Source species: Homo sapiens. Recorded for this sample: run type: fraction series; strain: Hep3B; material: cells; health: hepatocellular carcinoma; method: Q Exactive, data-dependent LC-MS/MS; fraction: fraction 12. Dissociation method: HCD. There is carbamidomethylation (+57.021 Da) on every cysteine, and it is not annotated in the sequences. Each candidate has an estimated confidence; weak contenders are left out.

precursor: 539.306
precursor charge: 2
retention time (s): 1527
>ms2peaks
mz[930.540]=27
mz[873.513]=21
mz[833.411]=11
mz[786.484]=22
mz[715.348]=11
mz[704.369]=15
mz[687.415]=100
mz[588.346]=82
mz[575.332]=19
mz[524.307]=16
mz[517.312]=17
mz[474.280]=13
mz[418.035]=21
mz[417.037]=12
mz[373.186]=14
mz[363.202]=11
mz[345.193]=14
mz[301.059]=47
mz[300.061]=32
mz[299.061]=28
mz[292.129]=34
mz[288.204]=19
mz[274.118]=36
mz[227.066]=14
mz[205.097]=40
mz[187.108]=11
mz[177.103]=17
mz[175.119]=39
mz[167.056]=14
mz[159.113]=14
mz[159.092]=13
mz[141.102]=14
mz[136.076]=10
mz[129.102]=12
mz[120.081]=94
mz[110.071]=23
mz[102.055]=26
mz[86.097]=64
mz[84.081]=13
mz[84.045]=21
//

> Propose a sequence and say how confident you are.
FGSVVAQTIR
Match probability: 99%

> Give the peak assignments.
175.119,y1
288.204,y2
517.312,y4
588.346,y5
687.415,y6
786.484,y7
873.513,y8
930.540,y9
205.097,b2
292.129,b3
274.118,b3-H2O
373.186,b4-H2O
177.103,a2
159.113,int SV-CO
187.108,int SV
84.045,imm. Q-NH3
86.097,imm. L/I
120.081,imm. F

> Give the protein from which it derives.
FAS-associated factor 1 (FAF1, Q9UNN5), residues 432 to 441.